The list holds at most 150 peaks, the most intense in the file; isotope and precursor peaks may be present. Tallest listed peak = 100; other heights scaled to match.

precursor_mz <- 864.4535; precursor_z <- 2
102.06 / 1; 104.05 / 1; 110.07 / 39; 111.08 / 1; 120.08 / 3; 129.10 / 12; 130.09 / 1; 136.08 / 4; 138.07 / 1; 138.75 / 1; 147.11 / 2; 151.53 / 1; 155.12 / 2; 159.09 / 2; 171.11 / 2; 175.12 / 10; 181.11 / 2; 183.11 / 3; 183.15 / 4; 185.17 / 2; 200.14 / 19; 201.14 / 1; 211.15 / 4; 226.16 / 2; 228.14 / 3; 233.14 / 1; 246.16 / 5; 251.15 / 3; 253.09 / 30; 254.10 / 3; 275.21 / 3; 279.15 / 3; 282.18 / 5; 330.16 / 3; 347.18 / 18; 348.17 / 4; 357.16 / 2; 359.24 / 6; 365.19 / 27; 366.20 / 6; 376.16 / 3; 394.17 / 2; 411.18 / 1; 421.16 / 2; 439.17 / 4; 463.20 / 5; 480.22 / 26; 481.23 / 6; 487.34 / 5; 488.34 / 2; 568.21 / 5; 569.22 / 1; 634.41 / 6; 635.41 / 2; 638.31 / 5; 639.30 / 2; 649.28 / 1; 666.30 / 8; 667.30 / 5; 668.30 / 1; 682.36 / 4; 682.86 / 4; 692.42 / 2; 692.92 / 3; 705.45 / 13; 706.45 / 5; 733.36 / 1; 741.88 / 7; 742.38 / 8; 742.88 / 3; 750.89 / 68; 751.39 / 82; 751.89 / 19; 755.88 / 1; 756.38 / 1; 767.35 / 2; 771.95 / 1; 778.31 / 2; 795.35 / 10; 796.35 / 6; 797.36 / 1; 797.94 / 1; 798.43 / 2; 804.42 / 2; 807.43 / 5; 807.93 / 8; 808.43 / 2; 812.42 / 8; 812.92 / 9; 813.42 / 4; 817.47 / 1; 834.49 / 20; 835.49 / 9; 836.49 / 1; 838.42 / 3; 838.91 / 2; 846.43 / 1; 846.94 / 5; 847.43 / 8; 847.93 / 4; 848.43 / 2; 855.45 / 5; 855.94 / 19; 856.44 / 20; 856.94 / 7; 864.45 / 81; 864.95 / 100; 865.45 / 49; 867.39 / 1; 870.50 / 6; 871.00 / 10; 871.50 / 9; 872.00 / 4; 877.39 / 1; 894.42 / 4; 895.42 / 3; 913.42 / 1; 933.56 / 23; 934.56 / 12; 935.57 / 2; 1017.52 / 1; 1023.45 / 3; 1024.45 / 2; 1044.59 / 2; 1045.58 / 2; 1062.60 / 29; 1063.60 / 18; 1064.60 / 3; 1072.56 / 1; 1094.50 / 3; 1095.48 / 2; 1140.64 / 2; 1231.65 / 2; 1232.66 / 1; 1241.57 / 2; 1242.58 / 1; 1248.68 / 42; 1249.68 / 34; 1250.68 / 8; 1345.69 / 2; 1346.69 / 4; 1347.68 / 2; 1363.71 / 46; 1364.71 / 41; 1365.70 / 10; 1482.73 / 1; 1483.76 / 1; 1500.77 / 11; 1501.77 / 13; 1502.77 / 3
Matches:
- NIHDWEVEAFKLAR (0.99)
PTMs: none
Calculated monoisotopic mass: 1726.8791 Da
Precursor error: +7.7 ppm
Explained intensity: 86%
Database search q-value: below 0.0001
Protein match: Phosphoenolpyruvate synthase (DVU_1833, Q72B07)
Position in protein: 896-909
Neutral mass: 1726.892 Da
Assignments:
ion	m/z
imm E	102.06
imm H	110.07
imm H isotope	111.08
imm F	120.08
imm W	159.09
y1	175.12
a2	200.14
a2 isotope	201.14
b2	228.14
y2	246.16
internal IH	251.15
internal HD	253.09
internal HD isotope	254.10
b3-H2O	347.18
b3-NH3	348.17
y3	359.24
b3	365.19
b3 isotope	366.20
internal HDW	439.17
b4-NH3	463.20
b4	480.22
b4 isotope	481.23
y4	487.34
y4 isotope	488.34
internal HDWE	568.21
internal HDWE isotope	569.22
y5	634.41
y5 isotope	635.41
a5	638.31
b5-NH3	649.28
b5	666.30
y11 2+	682.36
y11 2+ isotope	682.86
y6	705.45
y6 isotope	706.45
b12-NH3 2+	733.36
b12 2+	741.88
b12 2+ isotope	742.38
b12 2+ 2nd isotope	742.88
y12 2+	750.89
y12 2+ isotope	751.39
y12 2+ 2nd isotope	751.89
a6	767.35
b6	795.35
b6 isotope	796.35
y13-H2O 2+	798.43
y13 2+	807.43
y13 2+ isotope	807.93
y13 2+ 2nd isotope	808.43
y7-NH3	817.47
y7	834.49
y7 isotope	835.49
prec-H2O 2+	855.45
prec-NH3 2+	855.94
prec-NH3 2+ isotope	856.44
prec-NH3 2+ 2nd isotope	856.94
prec 2+	864.45
prec 2+ isotope	864.95
prec 2+ 2nd isotope	865.45
b7-NH3	877.39
b7	894.42
b7 isotope	895.42
y8	933.56
y8 isotope	934.56
b8	1023.45
b8 isotope	1024.45
y9-H2O	1044.59
y9	1062.60
y9 isotope	1063.60
y9 2nd isotope	1064.60
b9	1094.50
y10-NH3	1231.65
y10-NH3 isotope	1232.66
b10	1241.57
y10	1248.68
y10 isotope	1249.68
y10 2nd isotope	1250.68
y11-H2O	1345.69
y11-NH3	1346.69
y11-NH3 isotope	1347.68
y11	1363.71
y11 isotope	1364.71
y11 2nd isotope	1365.70
b12	1482.73
y12	1500.77
y12 isotope	1501.77
y12 2nd isotope	1502.77

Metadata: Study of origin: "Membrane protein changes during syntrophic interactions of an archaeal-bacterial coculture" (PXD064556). Species listed for the study: Nitratidesulfovibrio vulgaris str. Hildenborough and Methanococcus maripaludis S2. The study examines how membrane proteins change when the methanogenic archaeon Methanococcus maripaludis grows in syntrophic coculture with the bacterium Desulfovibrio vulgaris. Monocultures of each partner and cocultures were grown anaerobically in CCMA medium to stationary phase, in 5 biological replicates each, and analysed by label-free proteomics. The sample: material: whole cells; medium: CCMA medium, anaerobic, 37 °C; time: stationary phase. enzyme=trypsin. Which instrument and fragmentation? Orbitrap Exploris 480 and HCD.